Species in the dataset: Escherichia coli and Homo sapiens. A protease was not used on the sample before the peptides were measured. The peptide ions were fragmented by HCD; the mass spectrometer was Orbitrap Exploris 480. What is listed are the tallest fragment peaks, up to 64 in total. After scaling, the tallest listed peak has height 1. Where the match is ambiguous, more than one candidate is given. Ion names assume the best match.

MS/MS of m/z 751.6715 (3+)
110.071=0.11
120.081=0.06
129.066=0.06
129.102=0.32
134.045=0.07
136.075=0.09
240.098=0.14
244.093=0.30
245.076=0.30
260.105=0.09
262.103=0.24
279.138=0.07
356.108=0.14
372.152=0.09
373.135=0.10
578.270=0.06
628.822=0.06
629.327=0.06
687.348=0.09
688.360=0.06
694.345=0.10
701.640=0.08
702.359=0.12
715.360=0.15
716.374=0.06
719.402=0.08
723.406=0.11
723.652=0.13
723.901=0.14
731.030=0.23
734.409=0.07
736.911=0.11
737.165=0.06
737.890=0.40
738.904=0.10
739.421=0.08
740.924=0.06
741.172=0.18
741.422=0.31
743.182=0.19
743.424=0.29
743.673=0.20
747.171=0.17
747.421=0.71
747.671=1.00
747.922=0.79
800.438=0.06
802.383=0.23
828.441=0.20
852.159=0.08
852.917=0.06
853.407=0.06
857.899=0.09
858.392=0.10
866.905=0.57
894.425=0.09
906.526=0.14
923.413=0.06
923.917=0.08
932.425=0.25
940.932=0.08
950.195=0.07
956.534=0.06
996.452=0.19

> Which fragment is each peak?
y1+: 134.05
y2+: 262.10
b6+: 715.36
b7+: 828.44
b8+: 956.53
b11++: 628.82
b12++: 694.35
b14++: 802.38
b15++: 866.91
b16++: 932.43
b17++: 996.45
y2-H2O+: 244.09
y2-NH3+: 245.08
y3-H2O+: 372.15
y3-NH3+: 373.14
b15-H2O++: 857.90
b15-NH3++: 858.39
b16-H2O++: 923.41
b16-NH3++: 923.92
b11++ isotope: 629.33

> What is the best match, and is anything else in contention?
(ac)-CDRKAVIKNADMSEEMQQD (high)

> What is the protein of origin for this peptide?
Dynein light chain 1, cytoplasmic (DYNLL1, P63167, Homo sapiens), residues 2 to 20.